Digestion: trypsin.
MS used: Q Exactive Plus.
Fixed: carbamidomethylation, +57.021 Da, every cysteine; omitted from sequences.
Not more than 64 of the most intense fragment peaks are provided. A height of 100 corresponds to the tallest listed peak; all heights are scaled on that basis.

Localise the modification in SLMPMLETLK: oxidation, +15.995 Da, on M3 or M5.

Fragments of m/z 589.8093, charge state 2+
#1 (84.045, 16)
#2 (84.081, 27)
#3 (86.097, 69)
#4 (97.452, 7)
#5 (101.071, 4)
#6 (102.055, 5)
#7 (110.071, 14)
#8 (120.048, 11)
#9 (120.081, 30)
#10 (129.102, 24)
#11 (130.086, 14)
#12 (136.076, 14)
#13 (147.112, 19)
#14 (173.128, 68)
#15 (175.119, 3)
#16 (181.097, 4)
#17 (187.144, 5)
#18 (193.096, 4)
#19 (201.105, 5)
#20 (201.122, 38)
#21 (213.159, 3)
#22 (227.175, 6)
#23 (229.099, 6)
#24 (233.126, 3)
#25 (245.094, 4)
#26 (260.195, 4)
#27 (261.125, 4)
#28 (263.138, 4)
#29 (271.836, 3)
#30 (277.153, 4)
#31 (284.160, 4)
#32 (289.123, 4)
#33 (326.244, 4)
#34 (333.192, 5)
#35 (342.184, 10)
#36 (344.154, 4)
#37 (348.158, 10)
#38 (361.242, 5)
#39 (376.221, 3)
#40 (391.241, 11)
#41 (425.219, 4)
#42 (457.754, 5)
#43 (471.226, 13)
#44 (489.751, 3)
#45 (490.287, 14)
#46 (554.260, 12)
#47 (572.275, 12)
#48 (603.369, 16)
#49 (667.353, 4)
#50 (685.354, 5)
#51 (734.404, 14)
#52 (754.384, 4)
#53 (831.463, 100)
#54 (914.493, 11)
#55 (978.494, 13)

The answer is M3, corresponding to SLM(ox)PMLETLK. It is M3, and not M5, that fits b3 at 348.158, y6 at 734.404 and y7 at 831.463.

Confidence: 0.99
Annotated peaks:
y1 147.112
y2 260.195
y3 361.242
y4 490.287
y5 603.369
y6 734.404
y7 831.463
y8 978.494
y8^2+ 489.751
b2 201.122
b3 348.158
y1-18 129.102
y1-17 130.086
y8-64 914.493
y8-64^2+ 457.754
b3-64 284.160
a2 173.128
int PM-28 201.105
int PM 229.099
int M(ox)P 245.094
int LM(ox) 261.125
int PML 342.184
int PMLE 471.226
int PMLET 572.275
int PMLETL 685.354
immonium E-18 84.045
immonium K-17 84.081
immonium L/I 86.097
immonium E 102.055